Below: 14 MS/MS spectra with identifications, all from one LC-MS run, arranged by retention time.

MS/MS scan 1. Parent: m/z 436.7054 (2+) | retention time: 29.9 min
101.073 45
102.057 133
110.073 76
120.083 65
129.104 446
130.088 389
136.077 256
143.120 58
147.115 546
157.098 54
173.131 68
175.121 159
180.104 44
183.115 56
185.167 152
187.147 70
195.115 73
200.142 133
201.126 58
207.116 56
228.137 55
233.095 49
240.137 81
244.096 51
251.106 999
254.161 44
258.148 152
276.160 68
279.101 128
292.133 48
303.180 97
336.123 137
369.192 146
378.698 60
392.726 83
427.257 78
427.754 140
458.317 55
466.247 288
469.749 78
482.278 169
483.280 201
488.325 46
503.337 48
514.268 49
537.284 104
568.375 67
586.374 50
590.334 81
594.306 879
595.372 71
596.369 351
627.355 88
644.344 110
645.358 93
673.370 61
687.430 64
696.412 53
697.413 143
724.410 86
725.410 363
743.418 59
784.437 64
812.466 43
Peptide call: DYGAYAGR (0.98)
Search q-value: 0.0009
Identified fragments:
  175.121 y(1)
  303.180 y(3)
  466.247 y(4)
  537.284 y(5)
  594.306 y(6)
  279.101 b(2)
  336.123 b(3)
  251.106 a(2)
  292.133 int. YGA
  136.077 Y immonium

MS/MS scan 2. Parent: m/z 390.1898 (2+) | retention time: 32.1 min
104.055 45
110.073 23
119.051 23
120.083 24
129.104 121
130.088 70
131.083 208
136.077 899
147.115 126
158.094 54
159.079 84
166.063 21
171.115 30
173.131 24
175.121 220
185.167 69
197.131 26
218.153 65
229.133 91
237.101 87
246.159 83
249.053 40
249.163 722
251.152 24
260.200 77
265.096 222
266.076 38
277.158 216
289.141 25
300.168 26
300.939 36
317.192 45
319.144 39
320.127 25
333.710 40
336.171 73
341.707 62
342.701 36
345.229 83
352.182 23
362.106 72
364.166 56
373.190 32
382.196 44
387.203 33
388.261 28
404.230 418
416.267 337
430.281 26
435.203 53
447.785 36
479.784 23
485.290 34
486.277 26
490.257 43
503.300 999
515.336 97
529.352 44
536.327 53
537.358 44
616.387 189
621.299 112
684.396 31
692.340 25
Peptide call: SAMDDLK (0.90)
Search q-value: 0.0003
Identified fragments:
  147.115 y(1)
  260.200 y(2)
  490.257 y(4)
  621.299 y(5)
  692.340 y(6)
  159.079 b(2)
  129.104 y(1)-H2O
  130.088 y(1)-NH3
  131.083 a(2)
  104.055 M immonium

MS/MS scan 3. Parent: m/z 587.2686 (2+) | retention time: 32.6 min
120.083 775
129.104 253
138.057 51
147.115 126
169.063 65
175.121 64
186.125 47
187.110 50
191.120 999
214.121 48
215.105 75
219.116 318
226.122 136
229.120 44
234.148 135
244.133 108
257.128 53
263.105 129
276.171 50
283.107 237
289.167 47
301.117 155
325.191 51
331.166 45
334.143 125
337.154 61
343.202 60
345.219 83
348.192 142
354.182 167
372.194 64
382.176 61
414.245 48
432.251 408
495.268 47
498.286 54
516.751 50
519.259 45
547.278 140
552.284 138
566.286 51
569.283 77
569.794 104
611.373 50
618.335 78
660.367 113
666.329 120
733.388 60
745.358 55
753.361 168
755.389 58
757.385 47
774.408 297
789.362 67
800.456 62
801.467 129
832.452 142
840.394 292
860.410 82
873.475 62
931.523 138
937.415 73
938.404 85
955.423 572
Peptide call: AFDSSNGFNSK (0.99)
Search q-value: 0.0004
Identified fragments:
  147.115 y(1)
  234.148 y(2)
  348.192 y(3)
  552.284 y(5)
  666.329 y(6)
  753.361 y(7)
  840.394 y(8)
  955.423 y(9)
  219.116 b(2)
  334.143 b(3)
  129.104 y(1)-H2O
  331.166 y(3)-NH3
  937.415 y(9)-H2O
  938.404 y(9)-NH3
  191.120 a(2)
  263.105 int. FD
  120.083 F immonium

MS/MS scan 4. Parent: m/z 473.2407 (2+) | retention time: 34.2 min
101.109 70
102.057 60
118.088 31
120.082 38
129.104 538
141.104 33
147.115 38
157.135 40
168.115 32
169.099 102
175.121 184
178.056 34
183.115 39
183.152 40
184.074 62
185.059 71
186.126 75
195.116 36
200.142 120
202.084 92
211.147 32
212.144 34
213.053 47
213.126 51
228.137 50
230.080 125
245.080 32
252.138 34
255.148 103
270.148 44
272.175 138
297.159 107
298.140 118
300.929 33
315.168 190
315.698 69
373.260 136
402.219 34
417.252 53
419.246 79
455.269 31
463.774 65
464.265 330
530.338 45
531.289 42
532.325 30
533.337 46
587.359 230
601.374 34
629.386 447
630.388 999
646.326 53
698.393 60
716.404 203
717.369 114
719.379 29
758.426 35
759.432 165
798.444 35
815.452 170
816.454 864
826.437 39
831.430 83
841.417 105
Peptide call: NDEDVRVV (0.90)
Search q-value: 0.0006
Identified fragments:
  118.088 y(1)
  373.260 y(3)
  587.359 y(5)
  716.404 y(6)
  831.430 y(7)
  230.080 b(2)
  698.393 y(6)-H2O
  213.053 b(2)-NH3
  202.084 a(2)
  102.057 E immonium
Further peaks fit a co-eluting peptide: KGEPIFPR, charge 2, m/z 472.28; its peaks: y(1) 175.121, b(2) 186.126, y(2) 272.175, b(3) 315.168, y(3) 419.246, y(5) 629.386, y(6) 758.426, y(7) 815.452

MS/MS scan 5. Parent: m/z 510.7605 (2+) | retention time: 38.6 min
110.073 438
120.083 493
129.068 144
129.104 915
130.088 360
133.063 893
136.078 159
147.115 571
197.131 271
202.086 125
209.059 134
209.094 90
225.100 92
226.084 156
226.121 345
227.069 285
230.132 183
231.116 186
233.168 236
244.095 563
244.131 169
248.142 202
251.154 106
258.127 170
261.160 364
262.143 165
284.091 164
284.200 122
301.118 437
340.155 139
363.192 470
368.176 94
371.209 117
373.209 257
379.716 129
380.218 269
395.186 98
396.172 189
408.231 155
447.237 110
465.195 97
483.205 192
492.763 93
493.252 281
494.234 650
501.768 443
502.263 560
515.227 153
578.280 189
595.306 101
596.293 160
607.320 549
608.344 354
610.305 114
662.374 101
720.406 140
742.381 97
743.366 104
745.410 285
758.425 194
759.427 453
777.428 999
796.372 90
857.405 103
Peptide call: DQGLIMTDK (0.99)
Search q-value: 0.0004
Identified fragments:
  147.115 y(1)
  262.143 y(2)
  363.192 y(3)
  494.234 y(4)
  607.320 y(5)
  720.406 y(6)
  777.428 y(7)
  244.095 b(2)
  301.118 b(3)
  129.104 y(1)-H2O
  130.088 y(1)-NH3
  244.131 y(2)-H2O
  226.084 b(2)-H2O
  227.069 b(2)-NH3
  284.091 b(3)-NH3
  284.200 int. GLI

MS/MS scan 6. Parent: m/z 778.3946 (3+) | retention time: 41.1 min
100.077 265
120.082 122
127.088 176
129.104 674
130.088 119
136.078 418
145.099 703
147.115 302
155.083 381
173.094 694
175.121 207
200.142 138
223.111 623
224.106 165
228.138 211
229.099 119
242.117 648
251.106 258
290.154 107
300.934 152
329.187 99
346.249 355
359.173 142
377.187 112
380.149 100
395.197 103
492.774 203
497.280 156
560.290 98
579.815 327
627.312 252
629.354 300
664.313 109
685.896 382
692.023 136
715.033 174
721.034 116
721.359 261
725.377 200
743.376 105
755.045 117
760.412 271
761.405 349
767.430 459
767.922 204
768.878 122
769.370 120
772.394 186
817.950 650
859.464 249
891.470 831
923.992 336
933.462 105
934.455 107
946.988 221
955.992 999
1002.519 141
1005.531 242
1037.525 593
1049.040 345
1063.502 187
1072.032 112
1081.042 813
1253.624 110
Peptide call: ATSYEM[+15.9949]TYIVRPDLESDAKK (0.99)
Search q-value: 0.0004
Identified fragments:
  147.115 y(1)
  346.249 y(3)
  1002.519 y(9)
  579.815 y(10)(2+)
  629.354 y(11)(2+)
  685.896 y(12)(2+)
  767.430 y(13)(2+)
  817.950 y(14)(2+)
  891.470 y(15)(2+)
  955.992 y(16)(2+)
  1037.525 y(17)(2+)
  692.023 y(17)(3+)
  1081.042 y(18)(2+)
  721.034 y(18)(3+)
  173.094 b(2)
  129.104 y(1)-H2O
  130.088 y(1)-NH3
  923.992 y(16)-CH4SO(2+)
  946.988 y(16)-H2O(2+)
  1005.531 y(17)-CH4SO(2+)
  1049.040 y(18)-CH4SO(2+)
  1072.032 y(18)-H2O(2+)
  155.083 b(2)-H2O
  242.117 b(3)-H2O
  145.099 a(2)
  772.394 p-H2O(3+)
  200.142 int. AK
  223.111 int. SY-CO
  251.106 int. SY
  380.149 int. SYE
  136.078 Y immonium

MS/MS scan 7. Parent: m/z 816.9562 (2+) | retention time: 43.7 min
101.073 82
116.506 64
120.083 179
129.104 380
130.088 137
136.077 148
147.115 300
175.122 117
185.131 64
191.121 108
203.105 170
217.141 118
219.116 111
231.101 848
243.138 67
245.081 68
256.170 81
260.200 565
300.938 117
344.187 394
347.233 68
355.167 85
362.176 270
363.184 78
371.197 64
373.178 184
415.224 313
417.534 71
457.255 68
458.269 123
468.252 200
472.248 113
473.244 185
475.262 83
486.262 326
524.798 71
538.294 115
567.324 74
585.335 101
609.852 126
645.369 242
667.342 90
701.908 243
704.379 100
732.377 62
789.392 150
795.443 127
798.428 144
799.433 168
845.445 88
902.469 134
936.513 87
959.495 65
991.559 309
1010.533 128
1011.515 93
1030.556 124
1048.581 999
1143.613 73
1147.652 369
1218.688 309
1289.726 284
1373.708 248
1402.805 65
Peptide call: TEIAAVGPVKEYDLK (0.99)
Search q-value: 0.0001
Identified fragments:
  147.115 y(1)
  260.200 y(2)
  538.294 y(4)
  667.342 y(5)
  795.443 y(6)
  991.559 y(8)
  1048.581 y(9)
  524.798 y(9)(2+)
  1147.652 y(10)
  1218.688 y(11)
  609.852 y(11)(2+)
  1289.726 y(12)
  645.369 y(12)(2+)
  1402.805 y(13)
  701.908 y(13)(2+)
  231.101 b(2)
  344.187 b(3)
  415.224 b(4)
  486.262 b(5)
  585.335 b(6)
  1373.708 b(13)
  129.104 y(1)-H2O
  130.088 y(1)-NH3
  468.252 b(5)-H2O
  567.324 b(6)-H2O
  203.105 a(2)
  458.269 a(5)
  185.131 int. IA
  243.138 int. EI
  256.170 int. IAA
  136.077 Y immonium

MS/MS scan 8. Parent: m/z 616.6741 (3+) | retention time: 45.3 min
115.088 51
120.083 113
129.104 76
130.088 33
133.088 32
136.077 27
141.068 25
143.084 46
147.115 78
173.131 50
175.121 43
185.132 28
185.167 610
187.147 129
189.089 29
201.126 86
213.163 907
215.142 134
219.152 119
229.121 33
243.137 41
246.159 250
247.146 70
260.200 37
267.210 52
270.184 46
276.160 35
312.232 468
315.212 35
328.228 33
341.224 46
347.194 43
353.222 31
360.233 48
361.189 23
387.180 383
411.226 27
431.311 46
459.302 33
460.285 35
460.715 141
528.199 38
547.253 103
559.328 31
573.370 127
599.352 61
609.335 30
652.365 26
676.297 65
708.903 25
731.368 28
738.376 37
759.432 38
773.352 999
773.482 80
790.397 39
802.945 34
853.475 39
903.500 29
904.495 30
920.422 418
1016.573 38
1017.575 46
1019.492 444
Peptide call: AATSTLADHHVEIEILK (0.90)
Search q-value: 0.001
Identified fragments:
  147.115 y(1)
  260.200 y(2)
  187.147 y(3)(2+)
  559.328 y(9)(2+)
  652.365 y(11)(2+)
  708.903 y(12)(2+)
  759.432 y(13)(2+)
  802.945 y(14)(2+)
  853.475 y(15)(2+)
  143.084 b(2)
  731.368 b(8)
  738.376 b(14)(2+)
  129.104 y(1)-H2O
  130.088 y(1)-NH3
  115.088 a(2)
Further peaks fit a co-eluting peptide: VIVFPEGEDAR, charge 2, m/z 616.33; its peaks: y(1) 175.121, b(2) 213.163, y(2) 246.159, b(3) 312.232, y(3) 361.189, b(4) 459.302, y(5) 547.253, y(6) 676.297, y(7) 773.352, y(8) 920.422, y(9) 1019.492

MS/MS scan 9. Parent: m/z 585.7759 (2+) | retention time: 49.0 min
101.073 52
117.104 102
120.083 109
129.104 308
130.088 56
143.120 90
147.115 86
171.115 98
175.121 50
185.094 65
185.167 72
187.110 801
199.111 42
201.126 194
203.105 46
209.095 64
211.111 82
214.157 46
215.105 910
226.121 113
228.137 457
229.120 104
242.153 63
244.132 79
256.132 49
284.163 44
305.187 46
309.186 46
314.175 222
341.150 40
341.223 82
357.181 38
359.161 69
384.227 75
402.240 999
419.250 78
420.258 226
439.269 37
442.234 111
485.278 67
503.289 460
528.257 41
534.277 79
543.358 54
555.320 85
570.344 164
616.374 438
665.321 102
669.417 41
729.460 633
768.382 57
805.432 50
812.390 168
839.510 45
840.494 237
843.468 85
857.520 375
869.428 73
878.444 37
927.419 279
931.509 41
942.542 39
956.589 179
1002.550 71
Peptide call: DKDFMDIMR (0.90)
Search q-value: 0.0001
Identified fragments:
  175.121 y(1)
  419.250 y(3)
  534.277 y(4)
  665.321 y(5)
  812.390 y(6)
  927.419 y(7)
  528.257 y(8)(2+)
  244.132 b(2)
  359.161 b(3)
  226.121 b(2)-H2O
  341.150 b(3)-H2O
  120.083 F immonium
Further peaks fit a co-eluting peptide: DVVQLITPGTK, charge 2, m/z 585.85; its peaks: y(1) 147.115, b(2) 215.105, y(3) 305.187, b(3) 314.175, y(4) 402.240, b(4) 442.234, y(5) 503.289, b(5) 555.320, y(6) 616.374, y(7) 729.460, y(8) 857.520, y(9) 956.589

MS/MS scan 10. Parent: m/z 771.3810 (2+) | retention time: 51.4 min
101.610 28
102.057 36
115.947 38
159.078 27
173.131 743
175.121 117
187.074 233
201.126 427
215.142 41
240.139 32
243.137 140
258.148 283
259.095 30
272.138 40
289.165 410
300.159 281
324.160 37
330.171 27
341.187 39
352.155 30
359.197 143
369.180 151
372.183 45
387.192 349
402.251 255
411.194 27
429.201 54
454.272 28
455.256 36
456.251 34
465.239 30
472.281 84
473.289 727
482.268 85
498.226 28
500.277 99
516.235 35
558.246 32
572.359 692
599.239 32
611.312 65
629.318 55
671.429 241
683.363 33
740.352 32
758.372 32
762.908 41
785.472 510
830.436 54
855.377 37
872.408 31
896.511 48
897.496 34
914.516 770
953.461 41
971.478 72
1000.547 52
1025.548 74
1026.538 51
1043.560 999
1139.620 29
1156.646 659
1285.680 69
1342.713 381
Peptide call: [-17.0265]-QATEEGLFNLSGHR (0.90)
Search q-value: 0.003
Identified fragments:
  175.121 y(1)
  683.363 y(6)
  830.436 y(7)
  1000.547 y(9)
  599.239 b(6)
  102.057 E immonium
Further peaks fit a co-eluting peptide: SLGELEENVVAINR, charge 2, m/z 771.92; its peaks: b(2) 201.126, b(3) 258.148, y(2) 289.165, b(4) 387.192, y(3) 402.251, y(4) 473.289, b(5) 500.277, y(5) 572.359, b(6) 629.318, y(6) 671.429, b(7) 758.372, y(7) 785.472, b(8) 872.408, y(8) 914.516, b(9) 971.478, y(9) 1043.560, y(10) 1156.646, y(12) 1342.713

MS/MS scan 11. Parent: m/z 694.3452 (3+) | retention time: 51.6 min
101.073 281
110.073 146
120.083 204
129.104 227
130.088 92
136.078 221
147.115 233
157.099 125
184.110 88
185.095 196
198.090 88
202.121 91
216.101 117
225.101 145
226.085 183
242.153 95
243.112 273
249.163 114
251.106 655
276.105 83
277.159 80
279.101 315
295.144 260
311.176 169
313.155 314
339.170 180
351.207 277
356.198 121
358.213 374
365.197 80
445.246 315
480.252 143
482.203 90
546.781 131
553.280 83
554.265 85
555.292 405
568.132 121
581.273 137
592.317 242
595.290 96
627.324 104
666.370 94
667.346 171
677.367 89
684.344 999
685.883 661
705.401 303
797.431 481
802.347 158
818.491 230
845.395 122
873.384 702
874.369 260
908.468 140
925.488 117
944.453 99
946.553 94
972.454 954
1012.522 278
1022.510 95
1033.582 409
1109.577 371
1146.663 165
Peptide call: DYIESHGAVPSQIGFEGFK (0.99)
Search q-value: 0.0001
Identified fragments:
  147.115 y(1)
  351.207 y(3)
  480.252 y(4)
  627.324 y(5)
  684.344 y(6)
  797.431 y(7)
  925.488 y(8)
  1012.522 y(9)
  1109.577 y(10)
  555.292 y(10)(2+)
  279.101 b(2)
  802.347 b(7)
  873.384 b(8)
  972.454 b(9)
  129.104 y(1)-H2O
  130.088 y(1)-NH3
  277.159 y(2)-NH3
  908.468 y(8)-NH3
  546.781 y(10)-NH3(2+)
  251.106 a(2)
  845.395 a(8)
  157.099 int. PS-CO
  185.095 int. PS
  198.090 int. SQ-H2O
  216.101 int. SQ
  225.101 int. SH
  242.153 int. QI
  295.144 int. PSQ-H2O
  313.155 int. PSQ
  365.197 int. HGAV
  101.073 Q immonium
  110.073 H immonium
  120.083 F immonium
  136.078 Y immonium
Further peaks fit a co-eluting peptide: QNISQIIFSPNK, charge 2, m/z 694.89; its peaks: b(2) 243.112, b(3) 356.198, y(3) 358.213, y(4) 445.246, y(5) 592.317, y(6) 705.401, y(7) 818.491, y(8) 946.553, y(9) 1033.582, y(10) 1146.663

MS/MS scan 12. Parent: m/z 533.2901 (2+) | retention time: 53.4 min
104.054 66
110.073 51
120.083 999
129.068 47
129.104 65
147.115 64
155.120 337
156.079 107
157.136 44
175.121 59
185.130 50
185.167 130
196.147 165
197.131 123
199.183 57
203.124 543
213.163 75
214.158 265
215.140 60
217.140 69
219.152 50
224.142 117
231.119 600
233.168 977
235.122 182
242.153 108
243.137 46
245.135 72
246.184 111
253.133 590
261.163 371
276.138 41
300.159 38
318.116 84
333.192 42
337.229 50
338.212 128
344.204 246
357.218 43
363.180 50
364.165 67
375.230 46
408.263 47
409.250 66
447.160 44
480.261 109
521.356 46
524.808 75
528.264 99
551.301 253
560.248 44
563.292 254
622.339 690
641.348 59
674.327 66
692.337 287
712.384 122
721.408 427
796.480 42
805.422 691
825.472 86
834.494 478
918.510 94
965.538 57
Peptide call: FLLEGMEVK (0.90)
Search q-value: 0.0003
Identified fragments:
  147.115 y(1)
  246.184 y(2)
  375.230 y(3)
  563.292 y(5)
  692.337 y(6)
  805.422 y(7)
  918.510 y(8)
  261.163 b(2)
  129.104 y(1)-H2O
  357.218 y(3)-H2O
  674.327 y(6)-H2O
  233.168 a(2)
  300.159 int. LEG
  318.116 int. EGM
  447.160 int. EGME
  104.054 M immonium
  120.083 F immonium

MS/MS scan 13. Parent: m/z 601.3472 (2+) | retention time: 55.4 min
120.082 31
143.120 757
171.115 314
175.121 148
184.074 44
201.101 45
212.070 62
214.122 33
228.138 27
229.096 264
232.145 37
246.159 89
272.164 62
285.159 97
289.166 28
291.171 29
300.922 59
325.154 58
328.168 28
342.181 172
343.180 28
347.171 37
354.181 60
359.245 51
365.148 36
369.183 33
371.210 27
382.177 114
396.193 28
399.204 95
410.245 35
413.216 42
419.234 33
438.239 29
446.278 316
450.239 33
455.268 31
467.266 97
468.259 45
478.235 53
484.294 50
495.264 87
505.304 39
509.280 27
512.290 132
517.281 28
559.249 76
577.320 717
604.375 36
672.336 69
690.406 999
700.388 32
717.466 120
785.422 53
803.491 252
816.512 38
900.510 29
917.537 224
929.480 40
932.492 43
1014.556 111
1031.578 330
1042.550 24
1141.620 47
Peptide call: AVNNLLMSIAR (0.99)
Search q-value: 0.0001
Identified fragments:
  175.121 y(1)
  246.159 y(2)
  359.245 y(3)
  446.278 y(4)
  577.320 y(5)
  289.166 y(5)(2+)
  690.406 y(6)
  803.491 y(7)
  917.537 y(8)
  1031.578 y(9)
  171.115 b(2)
  285.159 b(3)
  399.204 b(4)
  512.290 b(5)
  900.510 y(8)-NH3
  1014.556 y(9)-NH3
  382.177 b(4)-NH3
  495.264 b(5)-NH3
  143.120 a(2)
  371.210 a(4)
  484.294 a(5)
  201.101 int. NN-CO
  214.122 int. VN
  228.138 int. NL
  229.096 int. NN
  272.164 int. SIA
  328.168 int. VNN
  342.181 int. NNL
  455.268 int. NNLL

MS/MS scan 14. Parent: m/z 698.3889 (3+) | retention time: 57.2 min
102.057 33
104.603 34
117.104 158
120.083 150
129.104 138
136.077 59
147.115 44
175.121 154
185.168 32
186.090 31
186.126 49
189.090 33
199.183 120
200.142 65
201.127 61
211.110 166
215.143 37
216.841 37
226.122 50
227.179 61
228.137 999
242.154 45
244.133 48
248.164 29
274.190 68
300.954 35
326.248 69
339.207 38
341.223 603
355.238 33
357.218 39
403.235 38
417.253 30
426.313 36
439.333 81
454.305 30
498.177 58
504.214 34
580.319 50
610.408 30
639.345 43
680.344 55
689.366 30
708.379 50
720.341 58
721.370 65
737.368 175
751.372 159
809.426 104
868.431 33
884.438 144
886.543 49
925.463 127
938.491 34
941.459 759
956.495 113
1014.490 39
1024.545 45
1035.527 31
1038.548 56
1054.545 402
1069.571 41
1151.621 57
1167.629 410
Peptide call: IKPDNNLSAALFTQYLER (0.90)
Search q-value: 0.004
Identified fragments:
  175.121 y(1)
  417.253 y(3)
  580.319 y(4)
  708.379 y(5)
  809.426 y(6)
  956.495 y(7)
  1069.571 y(8)
  1024.545 b(10)
  938.491 y(7)-H2O
  102.057 E immonium
  120.083 F immonium
  136.077 Y immonium

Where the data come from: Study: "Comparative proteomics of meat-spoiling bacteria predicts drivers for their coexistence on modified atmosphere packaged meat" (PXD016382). Conditions of this sample: material: bacterial cells; medium: meat simulation medium; time: exponential growth phase. Digestion protease: trypsin. MS/MS on Q Exactive HF-X, fragmentation by HCD.